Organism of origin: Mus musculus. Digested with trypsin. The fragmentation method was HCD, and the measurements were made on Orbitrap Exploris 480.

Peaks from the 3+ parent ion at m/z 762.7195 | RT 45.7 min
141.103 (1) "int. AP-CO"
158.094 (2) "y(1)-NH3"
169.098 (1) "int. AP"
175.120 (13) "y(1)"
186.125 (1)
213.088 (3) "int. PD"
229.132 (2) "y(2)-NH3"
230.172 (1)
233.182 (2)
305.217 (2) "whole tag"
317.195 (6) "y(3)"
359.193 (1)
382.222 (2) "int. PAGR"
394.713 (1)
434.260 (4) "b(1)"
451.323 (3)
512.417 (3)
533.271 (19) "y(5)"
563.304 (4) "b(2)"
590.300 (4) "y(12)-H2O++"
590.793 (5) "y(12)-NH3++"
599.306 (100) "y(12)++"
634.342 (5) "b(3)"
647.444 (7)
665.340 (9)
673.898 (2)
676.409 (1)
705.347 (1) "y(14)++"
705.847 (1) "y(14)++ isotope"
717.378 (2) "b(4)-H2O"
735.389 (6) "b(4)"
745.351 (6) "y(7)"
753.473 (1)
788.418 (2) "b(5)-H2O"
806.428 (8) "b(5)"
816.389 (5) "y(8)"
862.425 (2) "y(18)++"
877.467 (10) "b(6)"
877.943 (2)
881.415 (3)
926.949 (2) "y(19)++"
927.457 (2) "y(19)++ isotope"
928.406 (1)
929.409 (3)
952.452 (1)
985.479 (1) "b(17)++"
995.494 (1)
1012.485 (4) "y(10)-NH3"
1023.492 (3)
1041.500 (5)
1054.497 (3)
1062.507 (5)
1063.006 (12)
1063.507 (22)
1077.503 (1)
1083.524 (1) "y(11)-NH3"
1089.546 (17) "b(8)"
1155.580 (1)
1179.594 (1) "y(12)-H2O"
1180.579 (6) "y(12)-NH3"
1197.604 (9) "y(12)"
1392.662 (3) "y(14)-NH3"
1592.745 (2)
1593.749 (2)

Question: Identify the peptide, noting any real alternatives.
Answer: [+304.2071]-EEATAAPDPAGRAPDSEAAR 99%